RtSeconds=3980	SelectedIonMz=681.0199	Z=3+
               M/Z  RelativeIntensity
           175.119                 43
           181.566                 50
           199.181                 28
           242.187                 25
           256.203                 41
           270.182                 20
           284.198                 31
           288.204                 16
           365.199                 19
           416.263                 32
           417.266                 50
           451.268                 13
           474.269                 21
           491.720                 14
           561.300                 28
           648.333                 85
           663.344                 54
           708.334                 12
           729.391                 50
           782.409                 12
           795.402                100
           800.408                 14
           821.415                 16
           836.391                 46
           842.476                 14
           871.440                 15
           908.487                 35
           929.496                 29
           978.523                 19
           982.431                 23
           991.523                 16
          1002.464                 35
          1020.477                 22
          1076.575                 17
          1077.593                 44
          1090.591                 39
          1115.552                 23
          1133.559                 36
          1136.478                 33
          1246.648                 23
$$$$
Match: DALAEHAGAPSLLFSSGEIR (high)
Mods: none
Theoretical neutral mass: 2040.0276 Da
From protein: DNA repair protein RAD9 (RAD9, P14737)
Residues: 975-994
Neutral mass: 2040.038 Da
Residues the ladder does not order: D1-A7, G8-A9, P10-S11, G17-E18
Annotation:
| m/z | ion |
|---|---|
| 175.119 | y1 |
| 288.204 | y2 |
| 474.269 | y4 |
| 561.300 | y5 |
| 648.333 | y6 |
| 708.334 | b7 |
| 795.402 | y7 |
| 836.391 | b9 |
| 908.487 | y8 |
| 1002.464 | b11-H2O |
| 1020.477 | b11 |
| 1090.591 | y10-H2O |
| 1115.552 | b12-H2O |
| 1133.559 | b12 |
| 1246.648 | b13 |

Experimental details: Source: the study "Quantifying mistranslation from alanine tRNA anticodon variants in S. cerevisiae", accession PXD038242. Origin (species): Saccharomyces cerevisiae. Sample details: material: cells; medium: medium lacking leucine and uracil. Protease: trypsin. For these measurements the instrument was Orbitrap Eclipse and fragmentation was done by HCD.